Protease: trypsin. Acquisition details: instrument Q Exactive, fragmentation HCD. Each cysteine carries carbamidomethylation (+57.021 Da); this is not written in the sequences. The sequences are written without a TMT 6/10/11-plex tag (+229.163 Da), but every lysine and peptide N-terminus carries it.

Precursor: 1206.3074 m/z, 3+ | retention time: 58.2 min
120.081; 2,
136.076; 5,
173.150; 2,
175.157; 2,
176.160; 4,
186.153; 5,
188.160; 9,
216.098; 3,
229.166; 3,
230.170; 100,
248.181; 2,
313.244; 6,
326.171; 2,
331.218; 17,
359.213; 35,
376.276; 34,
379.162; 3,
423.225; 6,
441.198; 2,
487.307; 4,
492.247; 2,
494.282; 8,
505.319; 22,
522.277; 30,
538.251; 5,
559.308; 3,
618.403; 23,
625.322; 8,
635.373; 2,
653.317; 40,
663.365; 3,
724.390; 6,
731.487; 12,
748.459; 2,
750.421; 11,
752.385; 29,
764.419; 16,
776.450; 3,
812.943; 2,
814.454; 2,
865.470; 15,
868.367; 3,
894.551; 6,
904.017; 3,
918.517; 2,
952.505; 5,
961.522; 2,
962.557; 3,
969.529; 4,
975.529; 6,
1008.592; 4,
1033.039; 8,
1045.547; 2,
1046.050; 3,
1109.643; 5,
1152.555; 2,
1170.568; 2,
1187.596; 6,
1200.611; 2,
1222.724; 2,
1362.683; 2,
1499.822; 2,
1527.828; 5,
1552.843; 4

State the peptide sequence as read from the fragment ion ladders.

The precursor's neutral mass is 3615.900 Da, given m/z 1206.3074 and charge 3+.

y ions, from the C-terminus, starting at water plus a proton (19.018):
y1 376.276: +357.258 = K(+229.16)
y2 505.319: +129.043 = E
y3 618.403: +113.084 = L/I
y4 731.487: +113.084 = L/I
y5 894.551: +163.064 = Y
y6 1008.592: +114.041 = N
y7 1109.643: +101.051 = T
y8 1222.724: +113.081 = L/I
y? 1552.843: +330.119 = a gap of unknown composition
Step from the final y ion to the whole peptide (MH+): 2064.06 = a gap of unknown composition

b-ion series, N-terminus onward, starting at 1.007 (a proton):
b1 359.213: +358.206 = E with the terminal +229.16
b2 522.277: +163.064 = Y
b3 653.317: +131.040 = M
b4 752.385: +99.068 = V
b5 865.470: +113.085 = L/I
b6 952.505: +87.035 = S
b? 1170.568: +218.063 = maybe A + M(+15.99), or M + S; order not shown
b? 1527.828: +357.260 = K(+229.16)

b 1527.828 plus y 1552.843 differs from the neutral mass plus two protons by 537.24 = a gap of unknown composition

The steps fix EYMVLS[gap 218.063]K[gap 537.24][gap 330.119]LTNYLLEK, where a mass stands for residues that they leave open. Mass does not tell L from I, so L stands for either.

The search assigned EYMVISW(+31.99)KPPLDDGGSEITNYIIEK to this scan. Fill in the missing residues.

Gap 218.063 -> W(+31.99) (218.069)
Gap 537.24 -> PPLDD (537.243)
Gap 330.119 -> GGSE (330.118)
Whole peptide: calculated 3615.899 Da, measured 3615.900.

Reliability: 0.90
Assignments: [(376.276, "y1+"), (505.319, "y2+"), (618.403, "y3+"), (731.487, "y4+"), (894.551, "y5+"), (1008.592, "y6+"), (1109.643, "y7+"), (1222.724, "y8+"), (1552.843, "y12+"), (1045.547, "y17++"), (359.213, "b1+"), (522.277, "b2+"), (653.317, "b3+"), (752.385, "b4+"), (865.470, "b5+"), (952.505, "b6+"), (1170.568, "b7+"), (1527.828, "b8+"), (764.419, "b8++"), (812.943, "b9++"), (975.529, "b12++"), (1033.039, "b13++"), (487.307, "y2-H2O+"), (1152.555, "b7-H2O+"), (331.218, "a1+"), (494.282, "a2+"), (625.322, "a3+"), (724.390, "a4+"), (216.098, "int(TN)"), (326.171, "int(PLD)"), (379.162, "int(TNY)"), (423.225, "int(PPLD)"), (441.198, "int(PLDD)"), (492.247, "int(ITNY)"), (538.251, "int(PPLDD)"), (663.365, "int(SW(+31.99)K)"), (776.450, "int(ISW(+31.99)K)"), (136.076, "immonium Y"), (230.170, "intact tag"), (1046.050, "y17++ iso1")]